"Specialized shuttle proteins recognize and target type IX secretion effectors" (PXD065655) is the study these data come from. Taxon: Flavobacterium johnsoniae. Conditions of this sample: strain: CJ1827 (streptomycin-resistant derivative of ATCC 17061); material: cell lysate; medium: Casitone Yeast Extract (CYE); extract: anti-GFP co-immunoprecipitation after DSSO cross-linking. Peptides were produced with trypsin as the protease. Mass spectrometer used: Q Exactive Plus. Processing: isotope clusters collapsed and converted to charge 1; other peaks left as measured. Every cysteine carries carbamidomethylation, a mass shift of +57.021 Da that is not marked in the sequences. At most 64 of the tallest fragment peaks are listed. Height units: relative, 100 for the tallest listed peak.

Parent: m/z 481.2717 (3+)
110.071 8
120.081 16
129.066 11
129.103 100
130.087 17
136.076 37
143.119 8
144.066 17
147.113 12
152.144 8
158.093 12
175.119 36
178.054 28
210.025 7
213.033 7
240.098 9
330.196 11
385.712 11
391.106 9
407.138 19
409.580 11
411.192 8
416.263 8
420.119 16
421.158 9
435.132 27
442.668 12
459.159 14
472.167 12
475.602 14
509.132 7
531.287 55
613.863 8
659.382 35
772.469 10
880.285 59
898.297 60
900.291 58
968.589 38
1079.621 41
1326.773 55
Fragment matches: [(175.119, "y1"), (416.263, "y3"), (531.287, "y4"), (659.382, "y5"), (330.196, "y5²⁺"), (772.469, "y6"), (968.589, "y8"), (1326.773, "y11"), (158.093, "y1-NH3"), (1079.621, "y9-H2O"), (475.602, "p-NH3³⁺")]
Ranked matches:
1. DTKEPVIKDIQR (almost certain)
Calculated monoisotopic mass: 1440.7936 Da
Matched intensity: 34%
Backbone bonds with an ion: 7 of 11
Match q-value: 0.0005
Stretches of unproven order: T2-E4, P5-V6, I10-Q11